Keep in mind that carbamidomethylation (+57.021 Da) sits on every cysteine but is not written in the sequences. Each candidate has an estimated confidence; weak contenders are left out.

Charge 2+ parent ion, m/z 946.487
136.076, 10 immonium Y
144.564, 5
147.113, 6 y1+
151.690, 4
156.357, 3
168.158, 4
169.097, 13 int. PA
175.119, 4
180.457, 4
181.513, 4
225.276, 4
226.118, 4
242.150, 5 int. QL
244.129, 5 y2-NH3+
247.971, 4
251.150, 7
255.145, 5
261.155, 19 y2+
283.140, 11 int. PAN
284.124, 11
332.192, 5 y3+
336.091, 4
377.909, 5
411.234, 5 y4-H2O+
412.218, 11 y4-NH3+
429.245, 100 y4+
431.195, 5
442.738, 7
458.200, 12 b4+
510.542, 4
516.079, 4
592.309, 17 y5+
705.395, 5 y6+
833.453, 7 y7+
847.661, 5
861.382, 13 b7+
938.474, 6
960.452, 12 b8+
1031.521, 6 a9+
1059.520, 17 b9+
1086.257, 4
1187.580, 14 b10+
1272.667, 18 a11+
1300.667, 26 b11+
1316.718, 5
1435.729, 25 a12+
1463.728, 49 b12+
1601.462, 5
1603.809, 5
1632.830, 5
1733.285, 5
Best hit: ARDDFQQVVQLYPANK
Confidence in the match: 99%
Explained intensity: 76%
Taxon: Dicentrarchus labrax
Residues the ladder does not order: A1-D4, F5-Q7

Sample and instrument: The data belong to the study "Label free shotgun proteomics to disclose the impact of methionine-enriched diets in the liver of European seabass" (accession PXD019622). Organism of origin: Dicentrarchus labrax. Experimental condition: material: liver; time: 85 days of feeding. The sample was digested using trypsin. Tandem mass spectra were obtained on Q Exactive.